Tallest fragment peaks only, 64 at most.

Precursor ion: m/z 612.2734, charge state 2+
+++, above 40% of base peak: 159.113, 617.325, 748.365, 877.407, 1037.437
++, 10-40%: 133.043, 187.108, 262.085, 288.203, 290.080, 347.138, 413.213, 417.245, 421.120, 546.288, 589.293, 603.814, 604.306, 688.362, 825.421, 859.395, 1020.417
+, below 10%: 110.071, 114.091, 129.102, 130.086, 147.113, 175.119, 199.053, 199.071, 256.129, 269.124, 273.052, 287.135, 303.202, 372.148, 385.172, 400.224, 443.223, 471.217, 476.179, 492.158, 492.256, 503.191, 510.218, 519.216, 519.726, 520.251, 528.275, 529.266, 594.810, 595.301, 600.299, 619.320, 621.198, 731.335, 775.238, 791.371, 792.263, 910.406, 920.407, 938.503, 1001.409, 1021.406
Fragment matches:
- y1-H2O, 129.10
- y1-NH3, 130.09
- immonium C(cam), 133.04
- y1, 147.11
- a2, 159.11
- b2, 187.11
- C(cam)E-CO internal, 262.09
- C(cam)E internal, 290.08
- y3, 303.20
- b3, 347.14
- AENG internal, 372.15
- y4, 417.25
- C(cam)EM internal, 421.12
- b4, 476.18
- C(cam)EMA internal, 492.16
- y9-H2O²⁺, 510.22
- y5-H2O, 528.28
- y5-NH3, 529.27
- y5, 546.29
- y6-NH3, 600.30
- y6, 617.33
- y7-NH3, 731.34
- y7, 748.37
- y8-H2O, 859.40
- y8, 877.41
- y9-NH3, 1020.42
- y9, 1037.44
Plausible peptides: {"SVC(cam)EMAENGVK": 0.99}
Chemical formula: C48H82N14O19S2
Calculated monoisotopic mass: 1222.5322 Da
Mass error: +0.0 ppm
Intensity explained: 69%
Measured neutral mass: 1222.532 Da
Residues the ladder does not order: S1-V2, G9-V10

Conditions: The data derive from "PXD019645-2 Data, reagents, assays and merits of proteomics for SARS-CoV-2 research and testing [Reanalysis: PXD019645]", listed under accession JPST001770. The study provides deep-scale proteomes of cell lines used in SARS-CoV-2 research (Calu-3, Caco-2, ACE2-transfected A549 and Vero E6) and follows proteome changes in Vero E6 cells on viral infection. It also builds spectral libraries for DIA and PRM assays of SARS-CoV-2 proteins. Protein digestion was performed with trypsin. Acquisition was done on Orbitrap Fusion Lumos.